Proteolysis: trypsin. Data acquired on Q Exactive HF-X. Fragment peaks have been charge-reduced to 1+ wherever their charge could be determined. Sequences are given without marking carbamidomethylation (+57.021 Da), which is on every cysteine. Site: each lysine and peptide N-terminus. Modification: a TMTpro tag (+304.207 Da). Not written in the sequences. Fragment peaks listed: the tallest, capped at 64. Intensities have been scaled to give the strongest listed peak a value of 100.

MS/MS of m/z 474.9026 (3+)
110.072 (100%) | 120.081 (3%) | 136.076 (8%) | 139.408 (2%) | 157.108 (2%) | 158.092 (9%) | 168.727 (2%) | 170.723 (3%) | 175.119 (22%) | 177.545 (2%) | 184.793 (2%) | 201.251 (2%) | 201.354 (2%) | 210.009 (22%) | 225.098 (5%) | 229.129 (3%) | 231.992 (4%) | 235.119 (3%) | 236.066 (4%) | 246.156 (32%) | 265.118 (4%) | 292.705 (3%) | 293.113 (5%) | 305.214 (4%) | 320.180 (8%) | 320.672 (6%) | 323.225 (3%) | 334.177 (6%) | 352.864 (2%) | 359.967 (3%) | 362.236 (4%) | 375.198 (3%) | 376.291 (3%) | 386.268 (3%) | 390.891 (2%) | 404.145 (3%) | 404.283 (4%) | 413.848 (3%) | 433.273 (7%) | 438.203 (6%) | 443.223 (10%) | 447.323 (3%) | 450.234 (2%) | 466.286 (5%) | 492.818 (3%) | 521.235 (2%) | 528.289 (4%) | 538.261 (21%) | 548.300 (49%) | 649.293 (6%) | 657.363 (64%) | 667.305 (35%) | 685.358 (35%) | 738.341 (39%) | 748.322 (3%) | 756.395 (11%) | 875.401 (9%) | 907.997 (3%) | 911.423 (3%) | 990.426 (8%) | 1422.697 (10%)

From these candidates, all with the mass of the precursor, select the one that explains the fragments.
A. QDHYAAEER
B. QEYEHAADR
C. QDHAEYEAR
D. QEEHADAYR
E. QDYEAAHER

Select C (QDHAEYEAR). In terms of matched b and y ions, the counts are 8 for A, 3 for B, 14 for C, 4 for D and 7 for E.

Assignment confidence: 0.99
Assignments: 110.072: immonium H, 136.076: immonium Y, 157.108: y1-H2O, 158.092: y1-NH3, 175.119: y1, 229.129: y2-NH3, 246.156: y2, 265.118: int. EY-CO, 293.113: int. EY, 305.214: cleaved tag, 334.177: b3-H2O^2+, 375.198: y3, 433.273: b1, 438.203: y7^2+, 443.223: b5^2+, 521.235: y4-NH3, 538.261: y4, 548.300: b2, 649.293: y5-H2O, 657.363: a3, 667.305: y5, 685.358: b3, 738.341: y6, 756.395: b4, 875.401: y7, 990.426: y8, 1422.697: prec